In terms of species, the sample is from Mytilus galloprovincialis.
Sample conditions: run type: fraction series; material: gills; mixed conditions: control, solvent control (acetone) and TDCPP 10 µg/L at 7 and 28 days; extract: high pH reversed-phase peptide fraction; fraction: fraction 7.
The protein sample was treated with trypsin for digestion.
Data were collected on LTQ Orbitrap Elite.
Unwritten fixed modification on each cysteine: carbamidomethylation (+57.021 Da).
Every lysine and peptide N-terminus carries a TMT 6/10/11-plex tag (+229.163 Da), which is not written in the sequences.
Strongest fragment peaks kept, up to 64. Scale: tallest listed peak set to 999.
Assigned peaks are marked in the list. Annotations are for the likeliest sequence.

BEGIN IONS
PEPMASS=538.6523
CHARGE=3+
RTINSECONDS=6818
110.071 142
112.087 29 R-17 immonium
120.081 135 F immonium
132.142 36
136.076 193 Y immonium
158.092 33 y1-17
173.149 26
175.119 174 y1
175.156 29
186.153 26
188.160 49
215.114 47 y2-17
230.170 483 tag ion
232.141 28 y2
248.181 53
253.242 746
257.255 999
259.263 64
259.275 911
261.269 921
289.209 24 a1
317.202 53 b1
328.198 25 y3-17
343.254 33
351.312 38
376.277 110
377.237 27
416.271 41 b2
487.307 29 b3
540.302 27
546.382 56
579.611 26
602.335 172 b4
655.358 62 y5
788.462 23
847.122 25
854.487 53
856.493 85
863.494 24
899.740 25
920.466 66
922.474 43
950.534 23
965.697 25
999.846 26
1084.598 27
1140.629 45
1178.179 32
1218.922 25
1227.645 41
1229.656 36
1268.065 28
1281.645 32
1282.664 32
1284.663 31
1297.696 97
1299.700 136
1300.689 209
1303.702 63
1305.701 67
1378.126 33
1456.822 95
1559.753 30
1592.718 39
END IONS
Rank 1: SVADKFYLGR (90%)
Modifications: only the fixed ones; Chemical formula: C69[13C]8H122N16[15N]2O19; Share of listed intensity explained: 21%; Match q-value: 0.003; Protein match: Neurexin (MGAL_10B038868, A0A8B6DK71); Protein positions: 589-598; Precursor neutral mass: 1612.935 Da; Order not fixed by the main ion series: F6-L8